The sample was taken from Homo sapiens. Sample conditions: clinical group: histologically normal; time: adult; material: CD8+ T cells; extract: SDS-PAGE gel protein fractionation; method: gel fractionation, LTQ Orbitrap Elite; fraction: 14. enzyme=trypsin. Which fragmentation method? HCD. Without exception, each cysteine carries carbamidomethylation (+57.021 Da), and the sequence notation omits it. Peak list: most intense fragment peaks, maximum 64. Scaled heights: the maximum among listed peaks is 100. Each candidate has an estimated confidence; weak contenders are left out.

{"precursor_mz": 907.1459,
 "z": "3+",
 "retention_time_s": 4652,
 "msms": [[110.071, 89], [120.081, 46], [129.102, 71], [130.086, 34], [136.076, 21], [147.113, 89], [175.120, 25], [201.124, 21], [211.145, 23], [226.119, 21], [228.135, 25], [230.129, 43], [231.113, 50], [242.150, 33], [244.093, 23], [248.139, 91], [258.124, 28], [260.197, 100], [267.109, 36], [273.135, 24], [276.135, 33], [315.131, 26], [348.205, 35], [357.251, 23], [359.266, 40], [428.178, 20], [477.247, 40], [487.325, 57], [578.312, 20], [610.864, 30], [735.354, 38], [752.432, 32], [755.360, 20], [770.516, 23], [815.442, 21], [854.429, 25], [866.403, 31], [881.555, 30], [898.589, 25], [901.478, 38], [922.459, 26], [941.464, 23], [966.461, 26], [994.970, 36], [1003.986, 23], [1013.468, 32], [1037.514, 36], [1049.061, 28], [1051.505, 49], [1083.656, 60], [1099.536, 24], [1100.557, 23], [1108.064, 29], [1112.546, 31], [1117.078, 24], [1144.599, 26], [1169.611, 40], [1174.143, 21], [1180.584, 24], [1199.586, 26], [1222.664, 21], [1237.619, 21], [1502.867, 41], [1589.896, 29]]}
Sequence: QFPLHEMFVSPQGHGQQGLLQVLK with an M+1 precursor
Certainty: 0.90
Not ruled out: nothing close
Chemical formula: C124H192N34O33S | Theoretical neutral mass: 2717.4112 Da | Explained intensity: 66% | Cleavages seen: 13 of 23
Peak labels: 260.20 y_2, 248.14 a_2, 147.11 y_1, 110.07 imm(H), 129.10 y_1-H2O, 1083.66 y_10, 487.33 y_4, 1051.51 b_19-NH3++, 120.08 imm(F), 1502.87 y_14, 477.25 internal PLHE, 359.27 y_3, 735.35 b_6-NH3, 267.11 internal HE, 994.97 b_18-NH3++, 348.21 internal PLH, 130.09 y_1-NH3, 242.15 internal LQ, 276.14 b_2, 1013.47 b_8-NH3, 866.40 b_7-NH3, 610.86 y_11++, 881.56 y_8-NH3, 1108.06 y_20-H2O++, 1589.90 y_15, 258.12 b_2-H2O, 966.46 b_17-NH3++, 898.59 y_8, 228.14 internal QV, 1117.08 y_20++, 1180.58 b_21++, 357.25 y_6++, 211.15 internal PL, 770.52 y_7, 226.12 internal PQ, 755.36 internal PLHEMF